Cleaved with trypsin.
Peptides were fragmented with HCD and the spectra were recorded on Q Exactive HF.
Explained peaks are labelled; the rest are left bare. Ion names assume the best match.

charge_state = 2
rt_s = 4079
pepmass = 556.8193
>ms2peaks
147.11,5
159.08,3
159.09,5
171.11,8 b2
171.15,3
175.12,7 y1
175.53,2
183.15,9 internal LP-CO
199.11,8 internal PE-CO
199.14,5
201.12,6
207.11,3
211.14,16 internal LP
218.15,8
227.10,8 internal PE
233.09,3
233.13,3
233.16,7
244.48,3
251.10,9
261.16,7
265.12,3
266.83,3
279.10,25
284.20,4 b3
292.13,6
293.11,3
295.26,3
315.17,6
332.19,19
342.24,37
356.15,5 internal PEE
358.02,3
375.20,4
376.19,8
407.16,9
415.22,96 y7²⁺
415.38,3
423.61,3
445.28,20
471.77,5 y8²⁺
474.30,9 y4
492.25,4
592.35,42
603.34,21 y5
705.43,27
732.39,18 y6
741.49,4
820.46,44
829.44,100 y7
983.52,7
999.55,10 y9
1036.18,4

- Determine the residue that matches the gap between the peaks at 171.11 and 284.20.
  The residue matching the gap of 113.09 is leucine or isoleucine (L/I), residue mass 113.08.

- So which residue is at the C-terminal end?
  Residue: arginine (R).

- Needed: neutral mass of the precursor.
  Subtract 1.00728 from the m/z and multiply the result by 2: 1111.624 Da.

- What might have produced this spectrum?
  LGLPEELVSR [0.99]

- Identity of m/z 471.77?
  Peak at m/z 471.77, assigned y8²⁺: the last 8 residues (LPEELVSR), charge 2+.